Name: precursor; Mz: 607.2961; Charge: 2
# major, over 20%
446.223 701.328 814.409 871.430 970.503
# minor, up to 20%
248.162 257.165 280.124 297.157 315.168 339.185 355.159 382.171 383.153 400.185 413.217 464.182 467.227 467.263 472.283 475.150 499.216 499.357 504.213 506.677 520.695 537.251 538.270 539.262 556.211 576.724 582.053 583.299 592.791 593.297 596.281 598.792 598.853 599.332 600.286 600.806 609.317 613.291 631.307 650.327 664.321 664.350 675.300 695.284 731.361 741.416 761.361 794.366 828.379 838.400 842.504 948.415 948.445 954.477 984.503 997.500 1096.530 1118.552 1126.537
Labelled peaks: 315.168: a(3) | 382.171: b(4)-H2O | 383.153: b(4)-NH3 | 400.185: b(4) | 467.227: y(3) | 538.270: y(4) | 598.792: parent-NH3 2+ | 701.328: y(5) | 814.409: y(6) | 871.430: y(7) | 970.503: y(8)
Ranked matches:
1) ENVGIYAEYR (firm, 99%)
Mods: none | Chemical formula: C54H80N14O18 | Calculated monoisotopic mass: 1212.5775 Da | Explained intensity: 44% | Cleavages seen: 6 of 9 | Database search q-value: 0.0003 | Precursor neutral mass: 1212.578 Da | Stretches of unproven order: E1-N2, E8-R10

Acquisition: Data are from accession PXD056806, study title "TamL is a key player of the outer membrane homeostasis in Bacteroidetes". The sample originates from Flavobacterium johnsoniae. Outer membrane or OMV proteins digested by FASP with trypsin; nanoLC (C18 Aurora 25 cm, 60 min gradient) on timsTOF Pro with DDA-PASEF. Enzyme used for proteolysis: trypsin. The peptides were measured on timsTOF Pro.